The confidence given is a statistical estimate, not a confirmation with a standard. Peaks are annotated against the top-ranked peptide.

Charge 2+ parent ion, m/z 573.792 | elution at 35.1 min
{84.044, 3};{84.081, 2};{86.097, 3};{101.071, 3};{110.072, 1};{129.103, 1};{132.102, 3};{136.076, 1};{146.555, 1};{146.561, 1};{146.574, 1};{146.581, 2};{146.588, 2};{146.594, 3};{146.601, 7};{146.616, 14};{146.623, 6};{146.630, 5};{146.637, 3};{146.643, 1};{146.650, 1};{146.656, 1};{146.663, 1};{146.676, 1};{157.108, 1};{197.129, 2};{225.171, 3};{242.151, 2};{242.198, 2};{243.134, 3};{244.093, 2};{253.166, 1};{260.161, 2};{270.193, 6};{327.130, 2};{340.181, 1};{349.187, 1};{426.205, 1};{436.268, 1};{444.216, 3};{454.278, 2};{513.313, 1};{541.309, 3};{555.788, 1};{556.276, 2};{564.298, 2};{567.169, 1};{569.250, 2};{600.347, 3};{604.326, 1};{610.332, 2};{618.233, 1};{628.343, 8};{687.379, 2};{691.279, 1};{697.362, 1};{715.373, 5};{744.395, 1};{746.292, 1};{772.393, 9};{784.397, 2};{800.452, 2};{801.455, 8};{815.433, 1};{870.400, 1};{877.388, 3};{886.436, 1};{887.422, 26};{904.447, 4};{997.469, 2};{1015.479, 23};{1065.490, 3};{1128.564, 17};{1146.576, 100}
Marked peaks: 84.044 Q-NH3 immonium, 86.097 L/I immonium, 101.071 Q immonium, 132.102 y(1), 242.151 y(2)-H2O, 242.198 a(2), 243.134 y(2)-NH3, 253.166 b(2)-NH3, 260.161 y(2), 270.193 b(2), 349.187 b(7)-H2O 2+, 436.268 b(4)-H2O, 444.216 b(9) 2+, 454.278 b(4), 513.313 a(5), 541.309 b(5), 600.347 a(6), 610.332 b(6)-H2O, 628.343 b(6), 687.379 a(7), 697.362 b(7)-H2O, 715.373 b(7), 744.395 a(8), 772.393 b(8), 870.400 b(9)-NH3, 877.388 y(9), 887.422 b(9), 997.469 b(10)-H2O, 1015.479 b(10), 1146.576 precursor
Putative peptide: RLPSSSSGDQL
Confidence in the match: confident, 99%
Lower-ranked matches: none
Molecular formula: C46H79N15O19; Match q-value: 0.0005; From protein: Beta-sarcoglycan (SGCB, Q16585); Organism: Homo sapiens; Neutral mass: 1145.569 Da

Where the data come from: Sample: Homo sapiens. The study characterises the HLA class I immunopeptidome of an Ewing sarcoma cell line expressing HLA-A*02:01 to find presented epitopes of the tumour-associated antigen LOXHD1. Cells were analysed before and after interferon gamma exposure, and the eluted peptides were fractionated into pools before LC-MS. The sample: run type: fraction series; strain: SK-N-MC expressing HLA-A*02:01; material: cells; health: Ewing sarcoma; treatment: untreated; extract: HLA class I peptides (bb7.2 immunoprecipitation); fraction: 2. Digestion protocol: none (no protease). These spectra were measured on Orbitrap Fusion.